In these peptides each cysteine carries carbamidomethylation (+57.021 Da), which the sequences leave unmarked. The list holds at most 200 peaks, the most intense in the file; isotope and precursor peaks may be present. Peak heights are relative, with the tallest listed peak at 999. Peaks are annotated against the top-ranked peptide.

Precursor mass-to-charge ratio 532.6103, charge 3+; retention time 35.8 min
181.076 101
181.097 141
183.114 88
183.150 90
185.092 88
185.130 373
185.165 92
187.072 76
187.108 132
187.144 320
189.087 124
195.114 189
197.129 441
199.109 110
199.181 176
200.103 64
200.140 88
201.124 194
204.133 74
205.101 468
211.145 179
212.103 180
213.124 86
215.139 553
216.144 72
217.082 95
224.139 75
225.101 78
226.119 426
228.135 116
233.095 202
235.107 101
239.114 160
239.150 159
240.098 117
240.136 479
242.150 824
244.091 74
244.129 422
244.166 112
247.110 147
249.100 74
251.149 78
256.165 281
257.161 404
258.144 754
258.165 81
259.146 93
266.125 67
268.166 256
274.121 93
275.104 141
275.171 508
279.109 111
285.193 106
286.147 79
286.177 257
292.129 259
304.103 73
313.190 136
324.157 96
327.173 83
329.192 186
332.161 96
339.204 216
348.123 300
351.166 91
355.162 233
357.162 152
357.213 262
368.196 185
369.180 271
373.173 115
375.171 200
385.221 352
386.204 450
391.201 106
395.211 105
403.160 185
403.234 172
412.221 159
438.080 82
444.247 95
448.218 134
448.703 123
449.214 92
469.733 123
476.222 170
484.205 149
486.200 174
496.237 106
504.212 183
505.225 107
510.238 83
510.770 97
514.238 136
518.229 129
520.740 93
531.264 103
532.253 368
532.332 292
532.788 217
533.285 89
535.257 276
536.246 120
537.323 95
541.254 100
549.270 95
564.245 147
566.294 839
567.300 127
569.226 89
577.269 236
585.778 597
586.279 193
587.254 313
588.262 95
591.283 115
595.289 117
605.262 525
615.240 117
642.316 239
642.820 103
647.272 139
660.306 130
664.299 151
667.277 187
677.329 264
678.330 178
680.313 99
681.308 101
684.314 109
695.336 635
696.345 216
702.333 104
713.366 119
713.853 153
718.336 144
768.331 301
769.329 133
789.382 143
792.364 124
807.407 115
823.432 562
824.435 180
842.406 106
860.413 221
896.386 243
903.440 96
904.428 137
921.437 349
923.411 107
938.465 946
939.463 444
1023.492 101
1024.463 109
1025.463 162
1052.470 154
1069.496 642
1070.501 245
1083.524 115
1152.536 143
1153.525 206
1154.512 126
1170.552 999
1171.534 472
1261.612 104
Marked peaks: 1170.552 [y9], 938.465 [y7], 566.294 [y4], 242.150 [b3], 258.144 [y2-NH3], 1069.496 [y8], 695.336 [y5], 585.778 [y9 2+], 823.432 [y6], 275.171 [y2], 386.204 [y3-NH3], 939.463 [y7 isotope], 257.161 [y2-H2O], 385.221 [y3-H2O], 921.437 [y7-NH3], 348.123 [internal TMD], 256.165 [internal LAA], 535.257 [y8 2+], 677.329 [y5-H2O], 357.213 [internal AAIT], 286.177 [internal AIT], 268.166 [internal AIT-H2O], 1070.501 [y8 isotope], 642.316 [y10 2+], 577.269 [y9-NH3 2+], 355.162 [internal DKE-H2O], 696.345 [y5 isotope], 1153.525 [y9-NH3], 375.171 [internal MDK], 586.279 [y9 2+ isotope], 504.212 [internal MDKE], 824.435 [y6 isotope], 678.330 [y5-H2O isotope], 403.234 [y3], 476.222 [internal TMDK], 412.221 [y6 2+], 1052.470 [y8-NH3], 1152.536 [y9-H2O], 313.190 [b4], 567.300 [y4 isotope], 469.733 [y7 2+], 713.366 [y12 2+], 373.173 [internal DKE], 285.193 [a4], 642.820 [y10 2+ isotope], 549.270 [y4-NH3], 259.146 [y2-NH3 isotope], 258.165 [y2-H2O isotope], 224.139 [b3-H2O]
Candidate peptides:
1) GLAAITMDKEYQQK (99%)
Intensity explained: 45%
Cleavages seen: 11 of 13
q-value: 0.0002
Protein match: Intermembrane lipid transfer protein VPS13C (VPS13C, Q709C8)
Residues: 3488-3501
Organism: Homo sapiens

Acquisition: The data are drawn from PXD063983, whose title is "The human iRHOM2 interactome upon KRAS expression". Sample organism: Homo sapiens. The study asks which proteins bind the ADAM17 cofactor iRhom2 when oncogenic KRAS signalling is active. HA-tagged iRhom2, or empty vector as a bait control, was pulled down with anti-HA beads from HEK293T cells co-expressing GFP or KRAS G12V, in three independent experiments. Conditions of this sample: material: cells (anti-HA immunoprecipitate); genotype: HA-iRhom2 wild type; treatment: GFP control; medium: DMEM high glucose with 10% FBS; extract: anti-HA pull-down, on-bead tryptic digest. The peptides result from digestion with trypsin. Spectra were acquired by HCD fragmentation; the instrument was Q Exactive.